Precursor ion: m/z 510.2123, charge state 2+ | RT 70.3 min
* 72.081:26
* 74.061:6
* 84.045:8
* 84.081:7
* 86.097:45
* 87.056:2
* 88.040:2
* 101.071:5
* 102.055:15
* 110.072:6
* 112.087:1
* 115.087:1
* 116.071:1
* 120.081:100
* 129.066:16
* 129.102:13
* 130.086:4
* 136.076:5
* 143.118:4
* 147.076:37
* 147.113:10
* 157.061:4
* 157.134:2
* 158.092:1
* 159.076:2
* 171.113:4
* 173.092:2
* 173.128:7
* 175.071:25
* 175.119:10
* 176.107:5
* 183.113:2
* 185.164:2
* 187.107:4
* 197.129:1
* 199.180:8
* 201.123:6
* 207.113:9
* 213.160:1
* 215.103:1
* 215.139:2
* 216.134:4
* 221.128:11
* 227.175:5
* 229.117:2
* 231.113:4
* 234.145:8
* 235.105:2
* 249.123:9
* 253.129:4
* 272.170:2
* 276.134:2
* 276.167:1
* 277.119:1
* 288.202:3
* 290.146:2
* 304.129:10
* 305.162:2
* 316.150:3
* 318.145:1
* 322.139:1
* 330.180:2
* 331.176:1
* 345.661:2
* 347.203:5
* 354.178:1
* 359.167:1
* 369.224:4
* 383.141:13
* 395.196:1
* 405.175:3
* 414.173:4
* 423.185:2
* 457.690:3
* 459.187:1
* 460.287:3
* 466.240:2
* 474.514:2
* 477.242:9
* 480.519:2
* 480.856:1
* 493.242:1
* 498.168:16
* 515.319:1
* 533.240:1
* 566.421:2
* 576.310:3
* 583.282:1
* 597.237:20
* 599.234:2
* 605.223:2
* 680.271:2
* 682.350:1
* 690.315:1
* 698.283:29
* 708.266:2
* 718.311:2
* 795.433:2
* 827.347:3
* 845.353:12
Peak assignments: 72.081: imm. V; 74.061: imm. T; 84.081: imm. K-NH3; 88.040: imm. D; 120.081: imm. F; 129.102: y1-H2O; 130.086: y1-NH3; 147.076: a2; 147.113: y1; 157.061: b2-H2O; 173.128: TV-CO internal; 175.071: b2; 183.113: TV-H2O internal; 187.107: VD-CO internal; 201.123: TV internal; 207.113: SF-CO internal; 215.103: VD internal; 216.134: y2-H2O; 221.128: FT-CO internal; 231.113: FT-H2O internal; 234.145: y2; 235.105: SF internal; 249.123: FT internal; 304.129: b3-H2O; 316.150: TVD internal; 322.139: b3; 383.141: y3; 405.175: b4-H2O; 414.173: y7-H2O^2+; 423.185: b4; 457.690: y8-H2O^2+; 498.168: y4; 597.237: y5; 680.271: y6-H2O; 698.283: y6; 827.347: y7-H2O; 845.353: y7
Call: SSFTVDC[Methylthio]SK, probability 0.99
Modified residues: methylthio (MMTS) blocking on C7 | Mass error: +0.1 ppm | Share of listed intensity explained: 64% | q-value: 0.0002 | Protein's organism: Homo sapiens

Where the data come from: organism=Homo sapiens. Conditions of this sample: strain: HEK293T; material: cells (anti-FLAG immunoprecipitate); time: 48 h after transfection. Enzymatic digestion was performed using trypsin. Acquisition: HCD on Q Exactive.